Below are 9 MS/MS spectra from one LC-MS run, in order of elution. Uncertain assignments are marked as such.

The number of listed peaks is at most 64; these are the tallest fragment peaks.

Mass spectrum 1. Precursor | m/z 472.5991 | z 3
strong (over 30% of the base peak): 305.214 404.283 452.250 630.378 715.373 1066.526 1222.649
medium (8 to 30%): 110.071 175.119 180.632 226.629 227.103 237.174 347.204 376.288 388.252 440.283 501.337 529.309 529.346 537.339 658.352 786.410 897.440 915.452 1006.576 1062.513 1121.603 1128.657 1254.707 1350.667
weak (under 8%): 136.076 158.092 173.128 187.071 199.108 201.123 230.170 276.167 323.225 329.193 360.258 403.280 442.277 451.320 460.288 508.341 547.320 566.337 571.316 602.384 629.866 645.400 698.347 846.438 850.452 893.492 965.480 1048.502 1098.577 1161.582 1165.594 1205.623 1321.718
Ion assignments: y1 +R (175.119), y2 +T (276.167), y3 +A (347.204), y4 +L (460.288), y5 +S (547.320), y6 +E(-18.01) (658.352), y7 +G (715.373), y8 +A (786.410), y9 +E (915.452), b1 +(+304.21)-V (404.283), b2 +P (501.337), b3 +E (630.378), y1-NH3 (158.092), y3-H2O (329.193), y4-H2O (442.277), y5-H2O (529.309), y7-NH3 (698.347), y9-H2O (897.440), a1 (376.288), a3 (602.384), internal SL-CO (173.128), internal PE-CO (199.108), internal SL (201.123), internal PE (227.103), tag ion (305.214)
Interpretation: (+304.21)-VPEAGE(-18.01)SLATR (more likely than not); alternatively (+304.21)-VPEAGES(-18.01)LATR (less likely)
Positional isomers that this scan does not fully resolve.

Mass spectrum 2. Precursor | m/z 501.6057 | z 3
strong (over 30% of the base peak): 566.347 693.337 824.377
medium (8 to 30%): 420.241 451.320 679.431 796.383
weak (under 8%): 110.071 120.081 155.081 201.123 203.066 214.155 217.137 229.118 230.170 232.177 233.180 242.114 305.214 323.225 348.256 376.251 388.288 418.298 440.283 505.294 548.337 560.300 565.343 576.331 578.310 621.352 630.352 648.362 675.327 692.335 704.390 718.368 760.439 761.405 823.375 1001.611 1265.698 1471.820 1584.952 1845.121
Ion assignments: y1 +K(+304.21) (451.320), y2 +D (566.347), y3 +I (679.431), b1 +(+304.21)-N(+0.98) (420.241), b3 +AS (578.310), b4 +D (693.337), b5 +M (824.377), y2-H2O (548.337), b3-H2O (560.300), b4-H2O (675.327), a5 (796.383), internal ID-CO (201.123), internal SD (203.066), internal ID (229.118), tag ion (305.214)
Interpretation: (+304.21)-N(+0.98)ASDMIDK(+304.21) (almost certain)
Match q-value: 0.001

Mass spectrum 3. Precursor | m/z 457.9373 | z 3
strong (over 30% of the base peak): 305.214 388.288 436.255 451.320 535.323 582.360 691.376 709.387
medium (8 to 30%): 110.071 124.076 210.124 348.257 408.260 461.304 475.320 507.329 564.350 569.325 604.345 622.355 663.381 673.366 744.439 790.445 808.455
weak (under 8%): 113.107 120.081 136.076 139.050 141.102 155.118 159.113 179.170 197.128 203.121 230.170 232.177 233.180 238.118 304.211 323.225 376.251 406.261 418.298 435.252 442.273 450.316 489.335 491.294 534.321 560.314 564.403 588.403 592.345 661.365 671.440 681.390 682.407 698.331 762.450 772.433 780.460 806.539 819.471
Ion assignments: none made
Interpretation: not identified

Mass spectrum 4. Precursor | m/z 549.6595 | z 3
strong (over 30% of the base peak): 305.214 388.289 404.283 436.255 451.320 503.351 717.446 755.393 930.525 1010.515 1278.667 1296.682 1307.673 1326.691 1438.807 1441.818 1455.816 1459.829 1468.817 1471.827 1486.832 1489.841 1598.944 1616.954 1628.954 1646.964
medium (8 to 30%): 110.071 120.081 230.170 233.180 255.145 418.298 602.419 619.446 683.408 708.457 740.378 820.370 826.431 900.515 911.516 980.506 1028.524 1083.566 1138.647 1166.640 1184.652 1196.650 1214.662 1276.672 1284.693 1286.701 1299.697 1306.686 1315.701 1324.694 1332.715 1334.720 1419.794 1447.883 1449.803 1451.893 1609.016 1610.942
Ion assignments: y1 +K(+304.21) (451.320), y4 +SGL (708.457), b1 +(+304.21)-V (404.283), b2 +V (503.351), b3 +V (602.419), b4 +D(+37.95) (755.393), b5 +A (826.431), b8 +LSG (1083.566), b9 +L (1196.650), y7-NH3 (1028.524), parent (1646.964), tag ion (305.214)
Interpretation: (+304.21)-VVVDALSGLK(+304.21) and a calcium ion in place of two protons (+37.947 Da), position not fixed by the fragments (about even)

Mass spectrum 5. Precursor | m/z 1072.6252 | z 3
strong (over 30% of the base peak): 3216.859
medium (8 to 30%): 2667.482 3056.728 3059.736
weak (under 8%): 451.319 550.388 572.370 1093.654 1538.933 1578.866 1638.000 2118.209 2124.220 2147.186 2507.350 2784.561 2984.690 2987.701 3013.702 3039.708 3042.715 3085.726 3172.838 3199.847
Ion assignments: y1 +K(+304.21) (451.319), y2 +V (550.388), y7 (1093.654), y12 (1578.866), b13 (1538.933), b14 +V (1638.000), y23-NH3 (2667.482)
Interpretation: (+304.21)-GVAGALRPLLQSAVPATSEPPVLDVK(+304.21) + a sodium ion in place of a proton (+21.982 Da) (site open) (about even)

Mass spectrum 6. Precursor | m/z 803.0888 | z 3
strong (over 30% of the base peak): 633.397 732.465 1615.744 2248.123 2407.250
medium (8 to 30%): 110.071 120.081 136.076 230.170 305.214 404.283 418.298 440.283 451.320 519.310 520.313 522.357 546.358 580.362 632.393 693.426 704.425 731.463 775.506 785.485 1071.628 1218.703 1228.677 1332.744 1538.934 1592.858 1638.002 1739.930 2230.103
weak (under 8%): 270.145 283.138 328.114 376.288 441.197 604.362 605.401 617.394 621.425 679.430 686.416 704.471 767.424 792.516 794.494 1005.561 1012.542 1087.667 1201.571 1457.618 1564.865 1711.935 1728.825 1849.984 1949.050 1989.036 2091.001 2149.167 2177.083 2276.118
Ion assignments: y1 +K(+304.21) (451.320), y2 +E (580.362), y3 +V (679.430), y4 +I (792.516), b11 (1615.744), b12 +I (1728.825), parent (2407.250), tag ion (305.214)
Interpretation: (+304.21)-ESWLTGEEIEDIVEK(+304.21) + a sodium ion in place of a proton (+21.982 Da) (site open) (less likely)

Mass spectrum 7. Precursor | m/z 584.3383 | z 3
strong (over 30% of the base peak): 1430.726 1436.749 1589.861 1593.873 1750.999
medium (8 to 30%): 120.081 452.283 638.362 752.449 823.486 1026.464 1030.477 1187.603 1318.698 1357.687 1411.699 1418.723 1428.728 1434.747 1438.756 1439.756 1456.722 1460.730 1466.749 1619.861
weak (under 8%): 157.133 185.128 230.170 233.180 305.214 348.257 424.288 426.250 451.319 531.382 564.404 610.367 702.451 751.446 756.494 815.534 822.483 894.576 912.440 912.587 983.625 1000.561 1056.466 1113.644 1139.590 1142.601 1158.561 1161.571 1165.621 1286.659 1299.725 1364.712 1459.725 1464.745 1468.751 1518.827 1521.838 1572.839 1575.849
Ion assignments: y1 +K(+304.21) (451.319), y2 +L (564.404), y6 (1000.561), y7 +L (1113.644), y8 +W (1299.725), b1 +(+304.21)-F (452.283), b2 +W (638.362), b3 +L (751.446), b4 +A (822.483), b7 +VE(+21.98)D (1187.603), a1 (424.288), a2 (610.367), parent (1750.999), imm. F (120.081), tag ion (305.214)
Interpretation: (+304.21)-FWLAVEDLK(+304.21) with a sodium ion in place of a proton (+21.982 Da) (unlocalised) (about even)

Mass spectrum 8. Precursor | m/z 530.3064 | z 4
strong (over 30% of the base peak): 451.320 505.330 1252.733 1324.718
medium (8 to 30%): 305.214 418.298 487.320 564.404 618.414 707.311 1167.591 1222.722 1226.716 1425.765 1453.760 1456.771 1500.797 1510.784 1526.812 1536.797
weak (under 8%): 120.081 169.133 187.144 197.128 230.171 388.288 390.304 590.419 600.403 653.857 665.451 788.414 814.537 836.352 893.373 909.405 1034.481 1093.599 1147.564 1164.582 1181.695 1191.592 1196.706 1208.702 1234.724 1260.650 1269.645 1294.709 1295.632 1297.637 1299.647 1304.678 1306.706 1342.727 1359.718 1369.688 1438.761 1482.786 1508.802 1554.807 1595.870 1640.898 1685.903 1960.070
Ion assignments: y1 +K(+304.21) (451.320), y2 +L (564.404), y3 +T (665.451), y7 (1191.592), y8 +I (1304.678), y10 +PV (1500.797), b1 +(+304.21)-I (418.298), b2 +S (505.330), b3 +L (618.414), b5 +PV (814.537), b9 (1324.718), b10 +E (1453.760), b11 +T (1554.807), y10-H2O (1482.786), y11-H2O (1595.870), b2-H2O (487.320), b3-H2O (600.403), b9-H2O (1306.706), b11-H2O (1536.797), a1 (390.304), a3 (590.419), a10 (1425.765), a11 (1526.812), internal PV-CO (169.133), internal PV (197.128), internal PVILMD(+37.95) (707.311), tag ion (305.214)
Interpretation: (+304.21)-ISLPVILMDETLK(+304.21) with a calcium ion in place of two protons (+37.947 Da); the site is not settled (highly likely)

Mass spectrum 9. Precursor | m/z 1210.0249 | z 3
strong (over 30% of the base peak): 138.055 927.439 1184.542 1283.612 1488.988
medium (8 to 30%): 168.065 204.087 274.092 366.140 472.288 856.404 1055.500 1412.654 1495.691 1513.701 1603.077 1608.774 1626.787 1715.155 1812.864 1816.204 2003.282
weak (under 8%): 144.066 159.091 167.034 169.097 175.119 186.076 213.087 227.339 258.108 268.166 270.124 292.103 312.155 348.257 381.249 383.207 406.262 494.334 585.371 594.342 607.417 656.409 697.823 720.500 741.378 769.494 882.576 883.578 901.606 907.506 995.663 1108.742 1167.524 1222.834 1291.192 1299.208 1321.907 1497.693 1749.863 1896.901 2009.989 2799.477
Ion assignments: y1 +R (175.119), y4 +PSL (472.288), y5 +L (585.371), y6 +A (656.409), y7 +I (769.494), y8 +L (882.576), y9 +I (995.663), y10 +L (1108.742), y14 (1488.988), y16 +IL (1715.155), y17 +T (1816.204), b1 +(+304.21)-T (406.262), b3 +ST (594.342), b4 +M(+15.99) (741.378), b5 +D (856.404), b6 +A (927.439), b7 +Q (1055.500), b8 +E (1184.542), b9 +V (1283.612), b10 +E (1412.654), b11 +T (1513.701), b12 +I (1626.787), b13 +W (1812.864), b8-NH3 (1167.524), b11-H2O (1495.691), b12-H2O (1608.774), b14-NH3 (1896.901), internal PA (169.097), internal QE (258.108), internal PAV (268.166), internal LPAV (381.249), internal PAVIL (494.334), internal PAVILI (607.417), imm. W (159.091)
Interpretation: (+304.21)-TSTM(+15.99)DAQEVETIWTILPAVILILIALPSLR (almost certain)
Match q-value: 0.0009 | Termini: one end was not made by the enzyme

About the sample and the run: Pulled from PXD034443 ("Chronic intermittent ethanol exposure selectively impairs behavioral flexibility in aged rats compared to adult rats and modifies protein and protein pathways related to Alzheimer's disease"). Species: Rattus norvegicus. Young adult (8 weeks) and aged (70 weeks) rats received ethanol or water by gavage every other day ten times, then were tested for spatial memory and behavioral flexibility. Hippocampal proteomes and phosphoproteomes were compared between ethanol- and water-treated rats within each age group using TMTpro multiplexing, with one plex per age group fractionated into many runs. Conditions of this sample: material: hippocampus; time: aged (70 weeks old at start); tmt mix: ethanol gavage and water gavage rats; fraction: 16. The protease used was trypsin. Instrument | Q Exactive HF.